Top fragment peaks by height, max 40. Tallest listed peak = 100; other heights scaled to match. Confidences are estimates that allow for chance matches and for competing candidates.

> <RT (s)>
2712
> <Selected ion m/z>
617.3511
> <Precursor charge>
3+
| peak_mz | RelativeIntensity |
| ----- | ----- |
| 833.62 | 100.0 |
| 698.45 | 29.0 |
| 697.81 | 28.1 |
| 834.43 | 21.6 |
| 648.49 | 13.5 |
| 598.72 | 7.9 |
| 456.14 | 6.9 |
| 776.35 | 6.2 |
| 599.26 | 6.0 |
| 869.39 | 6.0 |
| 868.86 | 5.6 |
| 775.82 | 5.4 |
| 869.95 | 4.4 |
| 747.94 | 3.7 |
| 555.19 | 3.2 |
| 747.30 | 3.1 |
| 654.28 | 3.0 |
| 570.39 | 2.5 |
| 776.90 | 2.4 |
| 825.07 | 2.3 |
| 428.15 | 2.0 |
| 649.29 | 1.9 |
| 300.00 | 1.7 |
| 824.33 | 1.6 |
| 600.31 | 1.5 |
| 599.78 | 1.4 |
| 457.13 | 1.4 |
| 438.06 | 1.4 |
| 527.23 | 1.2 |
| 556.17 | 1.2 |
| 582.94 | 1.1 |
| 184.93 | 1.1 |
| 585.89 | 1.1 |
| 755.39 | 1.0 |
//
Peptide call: LADGVVVGSALIDHIATAK - very strong, 99%
Mods: none | Elemental formula: C82H140N22O26 | Monoisotopic mass: 1849.0309 Da | Precursor mass error: +0.3 ppm | Share of listed intensity explained: 68% | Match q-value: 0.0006 | Order not shown by the fragments: S9-A10, L11-K19
Annotation:
y17++: 833.62
y14++: 697.81
y13++: 648.49
y12++: 598.72
b5+: 456.14
y16++: 776.35
b10+: 869.39
y18++: 868.86
b6+: 555.19
y15++: 747.30
b7+: 654.28
y11++: 570.39
a5+: 428.15
b5+ 13C: 457.13
b6+ 13C: 556.17

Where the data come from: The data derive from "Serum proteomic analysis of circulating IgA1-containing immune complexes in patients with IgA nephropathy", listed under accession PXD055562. Experimental condition: organism: Homo sapiens; material: blood serum; extract: polymeric IgA1 fraction. Digest: trypsin. Which instrument? LTQ Orbitrap Velos. Fragment masses are of low resolution, good to about 0.5 m/z.